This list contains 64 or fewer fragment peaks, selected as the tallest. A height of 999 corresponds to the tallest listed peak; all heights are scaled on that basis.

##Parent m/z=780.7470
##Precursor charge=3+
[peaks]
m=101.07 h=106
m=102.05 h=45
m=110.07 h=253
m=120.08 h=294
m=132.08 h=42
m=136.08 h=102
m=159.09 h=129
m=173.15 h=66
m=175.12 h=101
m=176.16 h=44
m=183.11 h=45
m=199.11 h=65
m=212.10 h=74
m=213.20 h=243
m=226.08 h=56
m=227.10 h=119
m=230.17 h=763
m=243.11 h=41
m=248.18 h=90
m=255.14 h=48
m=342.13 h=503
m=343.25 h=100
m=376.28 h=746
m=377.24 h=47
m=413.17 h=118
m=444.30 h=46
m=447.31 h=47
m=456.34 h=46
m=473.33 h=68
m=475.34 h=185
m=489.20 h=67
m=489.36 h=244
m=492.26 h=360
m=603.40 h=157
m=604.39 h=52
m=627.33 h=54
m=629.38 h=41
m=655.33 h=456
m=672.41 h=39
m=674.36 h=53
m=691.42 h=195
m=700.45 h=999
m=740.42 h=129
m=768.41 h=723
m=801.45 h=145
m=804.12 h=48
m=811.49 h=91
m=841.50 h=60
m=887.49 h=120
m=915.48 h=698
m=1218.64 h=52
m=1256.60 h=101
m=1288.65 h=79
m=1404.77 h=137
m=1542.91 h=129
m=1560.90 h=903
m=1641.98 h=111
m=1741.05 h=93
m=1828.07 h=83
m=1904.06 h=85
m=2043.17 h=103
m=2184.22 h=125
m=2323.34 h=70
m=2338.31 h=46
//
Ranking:
- [TMT6plex]-FDYIFPEDAANQPNLK[TMT6plex] - 0.99
Chemical formula: C103[13C]8H164N22[15N]2O31
Theoretical neutral mass: 2339.2203 Da
Error: -0.5 ppm
Explained intensity: 63%
Cleavages seen: 10 of 15
Taxon: Homo sapiens
Precursor neutral mass: 2339.219 Da
Specificity: one end was not made by the enzyme
Order not shown by the fragments: P6-D8, A9-Q12
Peak assignments:
* 376.28 = y1
* 489.36 = y2
* 603.40 = y3
* 700.45 = y4
* 377.24 = b1
* 492.26 = b2
* 655.33 = b3
* 768.41 = b4
* 915.48 = b5
* 1256.60 = b8
* 811.49 = y5-NH3
* 627.33 = a3
* 740.42 = a4
* 887.49 = a5
* 199.11 = PE-CO internal
* 212.10 = PN internal
* 227.10 = PE internal
* 243.11 = NQ internal
* 342.13 = PED internal
* 413.17 = PEDA internal
* 489.20 = FPED internal
* 101.07 = Imm-Q
* 102.05 = Imm-E
* 120.08 = Imm-F
* 136.08 = Imm-Y
* 230.17 = cleaved tag

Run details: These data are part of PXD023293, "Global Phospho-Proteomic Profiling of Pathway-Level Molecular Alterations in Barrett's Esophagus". Taxon: Homo sapiens. Recorded for this sample: material: esophageal biopsy; multiplexed: Barrett's esophagus, paired adjacent normal and non-Barrett's control biopsies. Peptides were produced with trypsin as the protease. Instrument: Q Exactive HF-X. Processing: isotope clusters collapsed and converted to charge 1; other peaks left as measured.